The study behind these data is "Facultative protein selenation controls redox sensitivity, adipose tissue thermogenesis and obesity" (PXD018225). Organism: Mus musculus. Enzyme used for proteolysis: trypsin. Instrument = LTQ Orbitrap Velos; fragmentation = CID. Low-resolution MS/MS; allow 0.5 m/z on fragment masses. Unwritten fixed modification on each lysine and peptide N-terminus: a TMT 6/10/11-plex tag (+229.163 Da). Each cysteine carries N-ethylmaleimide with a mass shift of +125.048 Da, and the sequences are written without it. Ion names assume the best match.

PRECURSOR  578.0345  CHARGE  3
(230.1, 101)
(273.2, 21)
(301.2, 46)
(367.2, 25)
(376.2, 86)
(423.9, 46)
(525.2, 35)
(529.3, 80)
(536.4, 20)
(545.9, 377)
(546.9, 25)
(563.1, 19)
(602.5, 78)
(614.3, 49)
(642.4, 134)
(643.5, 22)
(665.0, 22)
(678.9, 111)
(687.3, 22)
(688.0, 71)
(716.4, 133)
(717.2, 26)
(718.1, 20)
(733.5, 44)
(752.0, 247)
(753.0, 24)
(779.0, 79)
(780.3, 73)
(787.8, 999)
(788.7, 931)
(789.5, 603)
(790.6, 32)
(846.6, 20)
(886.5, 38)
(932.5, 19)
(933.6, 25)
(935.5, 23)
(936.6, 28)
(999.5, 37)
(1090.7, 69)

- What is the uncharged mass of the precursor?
  Applying (m/z − 1.00728) × 3 yields 1731.082 Da.

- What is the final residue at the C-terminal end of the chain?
  Lysine, symbol K.

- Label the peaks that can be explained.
  273.2	a_1
301.2	b_1
376.2	y_1
423.9	y_3^2+
529.3	b_2
545.9	y_5^2+
602.5	y_6^2+
614.3	a_3
642.4	b_3
643.5	b_3 M+1
678.9	b_7^2+
716.4	y_7^2+
733.5	y_2
846.6	y_3
886.5	b_5
999.5	b_6
1090.7	y_5

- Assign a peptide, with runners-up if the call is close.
  ACIPFLKK
How sure: 99%

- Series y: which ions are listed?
  y1, y2, y3, y5, y6 and y7.

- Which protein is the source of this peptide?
  Hydroxysteroid dehydrogenase-like protein 2 (Hsdl2, Q2TPA8), residues 135 to 142 (shared; other genes: 1).

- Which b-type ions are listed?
  b1, b2, b3, b5, b6 and b7.

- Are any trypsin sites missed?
  Yes; the enzyme missed 1, after K7.